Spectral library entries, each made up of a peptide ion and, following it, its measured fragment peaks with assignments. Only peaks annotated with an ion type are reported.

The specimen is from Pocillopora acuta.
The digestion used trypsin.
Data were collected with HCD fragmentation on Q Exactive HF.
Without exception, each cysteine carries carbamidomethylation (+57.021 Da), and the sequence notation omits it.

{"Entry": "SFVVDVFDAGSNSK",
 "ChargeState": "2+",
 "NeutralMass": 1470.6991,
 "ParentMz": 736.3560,
 "masses": [120.08, 129.10, 130.09, 147.11, 171.15, 187.11, 199.14, 207.11, 215.10, 234.15, 235.11, 247.14, 314.17, 316.17, 334.18, 348.19, 433.25, 435.22, 477.20, 492.24, 530.27, 545.27, 548.27, 563.28, 678.30, 807.36, 825.37, 924.44, 1021.45, 1022.44, 1039.47, 1121.51, 1138.54, 1237.61],
 "heights": [318, 246, 49, 97, 115, 83, 66, 651, 62, 42, 999, 35, 148, 46, 474, 82, 41, 93, 39, 198, 55, 31, 82, 295, 231, 32, 449, 214, 39, 51, 461, 30, 373, 96],
 "ann": ["Imm-F", "y1-H2O", "y1-NH3", "y1", "internal VV-CO", "internal VD-CO", "internal VV", "a2", "internal VD", "y2", "b2", "internal FV", "internal VVD", "b3-H2O", "b3", "y3", "b4", "y4", "internal DVFD", "y5", "b5-H2O", "y6-H2O", "b5", "y6", "y7", "y8-H2O", "y8", "y9", "y10-H2O", "y10-NH3", "y10", "y11-NH3", "y11", "y12"]}
Reliability: 0.99

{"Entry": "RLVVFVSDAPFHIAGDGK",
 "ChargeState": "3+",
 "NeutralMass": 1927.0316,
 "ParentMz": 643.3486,
 "masses": [147.11, 186.12, 187.11, 204.13, 447.22, 468.33, 471.25, 560.31, 615.40, 684.87, 697.36, 916.53, 941.48, 987.57, 1231.69],
 "heights": [387, 269, 341, 569, 315, 277, 292, 270, 557, 233, 299, 999, 359, 439, 269],
 "ann": ["y1", "y2-H2O", "y2-NH3", "y2", "y5", "b4", "y9^2+", "y6", "b5", "b12^2+", "y7", "b8", "y9", "b9", "b11"]}
Reliability: 0.99